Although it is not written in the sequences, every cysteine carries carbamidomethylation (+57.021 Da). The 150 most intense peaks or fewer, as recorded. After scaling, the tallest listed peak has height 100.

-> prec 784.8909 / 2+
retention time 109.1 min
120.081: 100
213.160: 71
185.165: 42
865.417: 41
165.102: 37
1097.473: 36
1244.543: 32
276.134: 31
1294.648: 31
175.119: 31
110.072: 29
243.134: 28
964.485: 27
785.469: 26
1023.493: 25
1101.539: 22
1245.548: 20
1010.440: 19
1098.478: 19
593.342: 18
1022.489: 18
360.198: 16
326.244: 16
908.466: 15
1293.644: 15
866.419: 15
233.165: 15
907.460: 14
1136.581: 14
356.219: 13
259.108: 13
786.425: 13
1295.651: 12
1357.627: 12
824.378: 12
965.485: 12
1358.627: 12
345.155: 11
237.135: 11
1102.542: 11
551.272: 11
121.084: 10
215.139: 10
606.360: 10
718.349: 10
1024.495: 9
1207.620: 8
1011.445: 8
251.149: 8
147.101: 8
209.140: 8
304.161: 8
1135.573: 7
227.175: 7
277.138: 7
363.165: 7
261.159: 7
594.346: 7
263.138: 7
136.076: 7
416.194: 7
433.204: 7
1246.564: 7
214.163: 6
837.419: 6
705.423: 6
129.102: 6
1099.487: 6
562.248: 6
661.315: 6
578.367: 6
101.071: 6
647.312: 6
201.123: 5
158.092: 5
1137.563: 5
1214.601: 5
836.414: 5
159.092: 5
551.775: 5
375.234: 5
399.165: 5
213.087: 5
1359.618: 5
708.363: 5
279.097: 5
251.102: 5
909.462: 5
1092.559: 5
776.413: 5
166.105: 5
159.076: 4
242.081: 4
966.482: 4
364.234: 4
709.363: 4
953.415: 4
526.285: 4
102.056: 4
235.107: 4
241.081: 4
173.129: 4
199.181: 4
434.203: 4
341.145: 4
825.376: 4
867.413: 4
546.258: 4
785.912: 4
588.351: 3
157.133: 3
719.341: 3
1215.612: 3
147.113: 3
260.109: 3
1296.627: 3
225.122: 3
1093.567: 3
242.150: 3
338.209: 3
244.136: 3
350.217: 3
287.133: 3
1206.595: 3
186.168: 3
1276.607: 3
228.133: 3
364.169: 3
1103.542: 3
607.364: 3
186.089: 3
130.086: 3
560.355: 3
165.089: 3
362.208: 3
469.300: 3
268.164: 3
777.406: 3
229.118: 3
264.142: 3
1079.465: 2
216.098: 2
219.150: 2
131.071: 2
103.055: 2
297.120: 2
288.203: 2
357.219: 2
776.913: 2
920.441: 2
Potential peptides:
#1 FQSAIDAQDAFSIR - 99%
Calculated mass: 1567.7631 Da
Mass error: +2.7 ppm
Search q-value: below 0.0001
Species: Chlamydomonas reinhardtii
Neutral mass: 1567.767 Da
Explained peaks:
101.071 → Imm-Q
120.081 → Imm-F
121.084 → Imm-F+i
158.092 → y1-17
175.119 → y1
259.108 → b2-17
260.109 → b2-17+i
276.134 → b2
277.138 → b2+i
287.133 → int QSA
288.203 → y2
345.155 → b3-18
363.165 → b3
364.169 → b3+i
375.234 → y3
416.194 → b4-18
593.342 → y5
594.346 → y5+i
708.363 → y6
709.363 → y6+i
836.414 → y7
907.460 → y8
908.466 → y8+i
909.462 → y8+2i
1022.489 → y9
1135.573 → y10
1206.595 → y11
1276.607 → y12-17
1293.644 → y12
Another precursor seems to contribute: VLLFSGEYVEEER/2 at m/z 785.39, with b2 213.160, y2 304.161, b3 326.244, y3 433.204, y4 562.248, y5 661.315, y6 824.378, y7 953.415, y8 1010.440, y9 1097.473, y10 1244.543, y11 1357.627

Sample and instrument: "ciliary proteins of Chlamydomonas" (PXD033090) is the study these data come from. This sample is of Chlamydomonas reinhardtii origin. Experimental condition: strain: 21gr (CC-1690, mt+); genotype: wild type; material: cilia. Proteolysis: trypsin. Peptides were fragmented with HCD and the spectra were recorded on Q Exactive HF.